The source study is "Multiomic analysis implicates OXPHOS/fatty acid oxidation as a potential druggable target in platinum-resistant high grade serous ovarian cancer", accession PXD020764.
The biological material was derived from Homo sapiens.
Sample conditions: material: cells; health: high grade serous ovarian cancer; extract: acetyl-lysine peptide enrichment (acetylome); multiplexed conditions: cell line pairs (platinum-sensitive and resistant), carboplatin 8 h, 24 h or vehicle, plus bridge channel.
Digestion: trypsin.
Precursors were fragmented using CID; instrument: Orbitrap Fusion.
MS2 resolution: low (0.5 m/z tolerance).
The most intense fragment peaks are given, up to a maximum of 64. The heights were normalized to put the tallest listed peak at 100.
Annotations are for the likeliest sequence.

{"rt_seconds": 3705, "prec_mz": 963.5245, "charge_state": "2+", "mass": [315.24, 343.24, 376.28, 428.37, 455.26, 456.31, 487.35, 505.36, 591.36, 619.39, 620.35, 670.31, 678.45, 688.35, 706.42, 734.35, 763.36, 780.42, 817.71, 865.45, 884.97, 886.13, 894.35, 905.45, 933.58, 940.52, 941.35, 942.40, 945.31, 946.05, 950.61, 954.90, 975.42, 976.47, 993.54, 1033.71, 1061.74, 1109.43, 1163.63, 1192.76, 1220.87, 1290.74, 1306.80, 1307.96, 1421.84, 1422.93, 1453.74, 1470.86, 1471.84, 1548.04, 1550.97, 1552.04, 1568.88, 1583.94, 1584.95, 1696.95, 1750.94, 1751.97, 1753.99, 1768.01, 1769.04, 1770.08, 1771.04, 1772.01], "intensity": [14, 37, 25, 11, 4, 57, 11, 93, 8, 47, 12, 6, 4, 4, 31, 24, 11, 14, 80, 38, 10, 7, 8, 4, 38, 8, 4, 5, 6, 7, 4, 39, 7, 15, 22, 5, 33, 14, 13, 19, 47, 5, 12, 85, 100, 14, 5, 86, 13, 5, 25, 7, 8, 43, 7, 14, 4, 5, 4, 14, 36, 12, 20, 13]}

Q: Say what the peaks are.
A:
376.28 y1
505.36 y2
734.35 y4
865.45 y5
993.54 y6
1163.63 y7
1220.87 y8
1307.96 y9
1470.86 y10
1583.94 y11
343.24 b1
456.31 b2
619.39 b3
706.42 b4
763.36 b5
933.58 b6
1061.74 b7
1192.76 b8
1306.80 b9
1421.84 b10
1550.97 b11
487.35 y2-H2O
975.42 y6-H2O
976.47 y6-NH3
1290.74 y9-NH3
1453.74 y10-NH3
688.35 b4-H2O
315.24 a1
428.37 a2
591.36 a3
678.45 a4
1033.71 a7
954.90 parent-H2O++
1422.93 b10 iso1
1471.84 y10 iso1
1552.04 b11 iso1
1584.95 y11 iso1

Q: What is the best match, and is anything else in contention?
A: [+229.1629]-LIYSGK[+42.0106]QMNDEK[+229.1629], high, 99%

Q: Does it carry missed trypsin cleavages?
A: Missed sites: 0.

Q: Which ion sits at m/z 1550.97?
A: Peak at m/z 1550.97, assigned b11: the first 11 residues (LIYSGKQMNDE), charge 1+.